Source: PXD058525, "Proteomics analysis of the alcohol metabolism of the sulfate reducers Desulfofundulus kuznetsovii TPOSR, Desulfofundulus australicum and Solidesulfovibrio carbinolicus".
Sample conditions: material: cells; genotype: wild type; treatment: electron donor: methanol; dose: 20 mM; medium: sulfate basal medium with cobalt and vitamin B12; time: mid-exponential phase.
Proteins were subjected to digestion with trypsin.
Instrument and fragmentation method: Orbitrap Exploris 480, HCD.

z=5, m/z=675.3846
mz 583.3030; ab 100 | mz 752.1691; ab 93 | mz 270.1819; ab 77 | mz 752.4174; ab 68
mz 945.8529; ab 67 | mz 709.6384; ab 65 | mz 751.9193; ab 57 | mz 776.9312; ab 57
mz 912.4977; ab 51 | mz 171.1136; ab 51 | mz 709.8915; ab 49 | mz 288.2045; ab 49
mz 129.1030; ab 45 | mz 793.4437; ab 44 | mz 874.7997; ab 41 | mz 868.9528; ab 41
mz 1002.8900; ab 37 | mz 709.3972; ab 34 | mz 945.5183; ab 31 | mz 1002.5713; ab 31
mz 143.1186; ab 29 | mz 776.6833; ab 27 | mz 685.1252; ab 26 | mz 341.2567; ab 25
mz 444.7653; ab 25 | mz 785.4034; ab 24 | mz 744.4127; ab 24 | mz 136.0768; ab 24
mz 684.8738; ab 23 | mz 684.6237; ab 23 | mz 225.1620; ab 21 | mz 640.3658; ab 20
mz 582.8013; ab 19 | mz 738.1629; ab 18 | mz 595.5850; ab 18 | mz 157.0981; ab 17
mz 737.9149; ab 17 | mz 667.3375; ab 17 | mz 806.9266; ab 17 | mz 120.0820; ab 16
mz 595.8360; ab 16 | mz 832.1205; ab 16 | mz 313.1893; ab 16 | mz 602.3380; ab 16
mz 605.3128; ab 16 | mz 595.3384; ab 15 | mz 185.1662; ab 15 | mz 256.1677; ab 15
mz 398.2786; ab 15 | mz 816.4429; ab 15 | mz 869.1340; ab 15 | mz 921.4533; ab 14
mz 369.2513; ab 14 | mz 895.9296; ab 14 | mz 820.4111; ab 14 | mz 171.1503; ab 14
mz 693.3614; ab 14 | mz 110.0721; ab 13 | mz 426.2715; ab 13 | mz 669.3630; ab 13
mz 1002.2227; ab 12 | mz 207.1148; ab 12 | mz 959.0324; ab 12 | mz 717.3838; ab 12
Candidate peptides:
  IGVVGIVIEDPKHVSDKVNAVISDHGHIVLGR, probability 90%
Modified residues: none
Chemical formula: C150H250N44O44
Precursor mass error: +5.6 ppm
Matched intensity: 30%
Backbone bonds with an ion: 11 of 31
Protein: CopG family transcriptional regulator (C3Y92_05410, A0A4P6HLC3)
Stretches of unproven order: I1-G2, I8-D10, P11-V14, S15-V18, N19-V21, I22-D24, H25-R32
Fragment matches:
ion	m/z
Imm-H	110.0721
a2	143.1186
b2	171.1136
internal-GVV	256.1677
b3	270.1819
internal-GVVG	313.1893
a4	341.2567
b4	369.2513
a5	398.2786
b5	426.2715
y8++	444.7653
y11++	602.3380
y14++	744.4127
y22+++	793.4437
y25+++	912.4977
y26+++	945.5183
y26+++ isotope	945.8529
y18++	959.0324
y28+++	1002.2227